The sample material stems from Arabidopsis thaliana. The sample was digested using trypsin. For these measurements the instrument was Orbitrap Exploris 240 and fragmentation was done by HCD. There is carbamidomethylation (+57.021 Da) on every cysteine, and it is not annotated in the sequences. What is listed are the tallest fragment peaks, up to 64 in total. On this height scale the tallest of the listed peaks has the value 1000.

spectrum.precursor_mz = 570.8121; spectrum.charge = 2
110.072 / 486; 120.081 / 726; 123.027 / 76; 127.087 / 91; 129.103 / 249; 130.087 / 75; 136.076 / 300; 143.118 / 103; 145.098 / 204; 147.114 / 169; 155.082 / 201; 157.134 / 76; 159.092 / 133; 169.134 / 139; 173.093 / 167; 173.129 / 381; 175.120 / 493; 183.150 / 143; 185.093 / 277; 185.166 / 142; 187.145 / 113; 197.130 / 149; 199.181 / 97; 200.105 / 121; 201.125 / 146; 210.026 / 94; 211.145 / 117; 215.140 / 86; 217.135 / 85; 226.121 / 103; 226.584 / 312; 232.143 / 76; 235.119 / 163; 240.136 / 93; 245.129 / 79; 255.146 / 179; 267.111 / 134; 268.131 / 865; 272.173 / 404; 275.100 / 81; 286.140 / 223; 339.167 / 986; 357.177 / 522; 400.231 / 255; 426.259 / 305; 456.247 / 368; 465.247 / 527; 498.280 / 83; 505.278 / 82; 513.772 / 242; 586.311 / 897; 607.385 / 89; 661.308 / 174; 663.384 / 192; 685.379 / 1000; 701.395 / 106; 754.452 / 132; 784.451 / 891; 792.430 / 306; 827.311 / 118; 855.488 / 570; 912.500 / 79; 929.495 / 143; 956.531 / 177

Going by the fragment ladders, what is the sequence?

A precursor at m/z 570.8121 with charge 2+ means a neutral mass of 1139.610 Da.

From the C-terminus, the y series, with water plus one proton (19.018) as its origin:
y1 175.120: +156.102 = R
y2 272.173: +97.053 = P
y3 400.231: +128.058 = Q
y4 586.311: +186.080 = W
y5 685.379: +99.068 = V
y6 784.451: +99.072 = V
y7 855.488: +71.037 = A
y8 956.531: +101.043 = T
Subtracting the last y ion from MH+: 184.09 = maybe P + S; order not shown

b series, N-terminal end first, starting from the mass of a proton (1.007):
b2 185.093: +184.086 = maybe P + S; order not shown
b3 286.140: +101.047 = T
b4 357.177: +71.037 = A
b5 456.247: +99.070 = V

Result: <gap 184.086>TAVVWQPR, incomplete where a mass is shown.

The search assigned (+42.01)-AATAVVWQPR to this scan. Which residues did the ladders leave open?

The gap of 184.086 is (+42.01)-AA, calculated 184.085.
Calculated mass 1139.609 Da; observed 1139.610 Da.

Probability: 99%
Peak identities: 145.098 int. AT-CO | 155.082 int. AT-H2O | 159.092 imm(W) | 173.093 int. AT | 175.120 y1 | 185.093 b2 | 226.121 int. QP | 255.146 y2-NH3 | 268.131 b3-H2O | 272.173 y2 | 286.140 b3 | 339.167 b4-H2O | 357.177 b4 | 400.231 y3 | 456.247 b5 | 505.278 y9-H2O++ | 586.311 y4 | 685.379 y5 | 784.451 y6 | 855.488 y7 | 956.531 y8